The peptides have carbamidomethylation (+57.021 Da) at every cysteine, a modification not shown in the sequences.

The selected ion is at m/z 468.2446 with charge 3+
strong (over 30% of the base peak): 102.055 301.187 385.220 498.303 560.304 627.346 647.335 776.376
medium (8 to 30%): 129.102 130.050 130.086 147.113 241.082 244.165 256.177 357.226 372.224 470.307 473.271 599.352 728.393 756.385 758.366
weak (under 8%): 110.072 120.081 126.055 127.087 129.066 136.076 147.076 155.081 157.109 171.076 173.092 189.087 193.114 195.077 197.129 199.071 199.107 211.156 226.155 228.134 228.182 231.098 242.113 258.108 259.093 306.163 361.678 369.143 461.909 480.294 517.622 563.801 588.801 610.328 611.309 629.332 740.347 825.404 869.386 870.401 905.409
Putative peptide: RVELEESSTAGPK (prob. 0.99)
PTMs: none; Elemental formula: C58H99N17O23; Monoisotopic mass: 1401.7100 Da; Mass error: +1.4 ppm; Matched intensity: 88%; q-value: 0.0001; Protein: Lamin-B2 (lmnb2, B3DFN3); Protein positions: 415-427; Taxon: Danio rerio; Stretches of unproven order: R1-V2
Marked peaks:
y1: 147.113
y2: 244.165
y3: 301.187
y4: 372.224
y5: 473.271
y6: 560.304
y7: 647.335
y8: 776.376
b2: 256.177
b3: 385.220
b3++: 193.114
b4: 498.303
b5: 627.346
b6: 756.385
y1-H2O: 129.102
y1-NH3: 130.086
y2-H2O: 226.155
y5-H2O++: 228.134
y8-H2O: 758.366
b2-NH3++: 120.081
b4-H2O: 480.294
b7-H2O: 825.404
a2: 228.182
a3: 357.226
a4: 470.307
a5: 599.352
a6: 728.393
GP-CO internal: 127.087
AG internal: 129.066
GP internal: 155.081
ST-H2O internal: 171.076
TA internal: 173.092
ST internal: 189.087
EE-CO internal: 231.098
EE-H2O internal: 241.082
EE internal: 259.093
imm(E): 102.055

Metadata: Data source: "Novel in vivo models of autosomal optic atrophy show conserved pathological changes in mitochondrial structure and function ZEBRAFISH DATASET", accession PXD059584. The sample derives from Danio rerio. Cleaved with trypsin. Analysis was carried out on Q Exactive. The software merged each recognised isotope cluster into one peak at charge 1.